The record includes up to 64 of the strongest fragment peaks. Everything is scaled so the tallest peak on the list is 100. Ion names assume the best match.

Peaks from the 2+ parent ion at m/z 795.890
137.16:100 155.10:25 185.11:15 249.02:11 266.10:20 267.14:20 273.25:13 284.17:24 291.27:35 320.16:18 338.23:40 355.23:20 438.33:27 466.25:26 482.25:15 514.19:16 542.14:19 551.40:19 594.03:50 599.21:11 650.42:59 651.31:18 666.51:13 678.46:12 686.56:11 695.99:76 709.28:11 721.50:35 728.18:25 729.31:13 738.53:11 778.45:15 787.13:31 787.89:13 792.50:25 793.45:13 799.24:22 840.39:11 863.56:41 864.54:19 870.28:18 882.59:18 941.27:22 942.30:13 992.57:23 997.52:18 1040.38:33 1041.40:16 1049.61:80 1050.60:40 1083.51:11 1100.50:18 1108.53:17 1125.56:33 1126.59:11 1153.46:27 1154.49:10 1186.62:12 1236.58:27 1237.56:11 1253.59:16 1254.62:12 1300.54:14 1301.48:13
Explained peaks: 137.16 [y1-H2O] | 695.99 [y11²⁺] | 338.23 [b3] | 291.27 [y2] | 1040.38 [b9] | 1125.56 [y9] | 787.13 [precursor-H2O²⁺] | 1153.46 [b10] | 1236.58 [y10-NH3] | 438.33 [y3] | 466.25 [b4] | 155.10 [y1] | 551.40 [y4] | 882.59 [y7] | 997.52 [y8] | 320.16 [b3-H2O] | 1108.53 [y9-NH3] | 1041.40 [b9+i] | 1253.59 [y10] | 1300.54 [b11] | 666.51 [y5] | 1301.48 [b11+i] | 273.25 [y2-H2O] | 1254.62 [y10+i] | 1237.56 [y10-NH3+i] | 709.28 [b6] | 1126.59 [y9+i] | 1154.49 [b10+i]
ID: AEHQQDSEDLFK[Label:13C(6)15N(2)]K[Label:13C(6)15N(2)]
Probability: 0.99
Modifications: a heavy SILAC label on K12 and a heavy SILAC label on K13
Bonds covered: 10 of 12
Taxon: Homo sapiens
Precursor neutral mass: 1589.765 Da
Order not fixed by the main ion series: A1-E2, S7-E8

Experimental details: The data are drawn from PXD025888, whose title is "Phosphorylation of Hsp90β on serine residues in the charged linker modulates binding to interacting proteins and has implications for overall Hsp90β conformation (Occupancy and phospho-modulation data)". Organism: Homo sapiens. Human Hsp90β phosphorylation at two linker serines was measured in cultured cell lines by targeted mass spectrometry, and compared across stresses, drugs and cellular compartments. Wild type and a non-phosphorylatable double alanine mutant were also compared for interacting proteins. Recorded on Orbitrap Fusion. Low-resolution MS/MS; allow 0.5 m/z on fragment masses.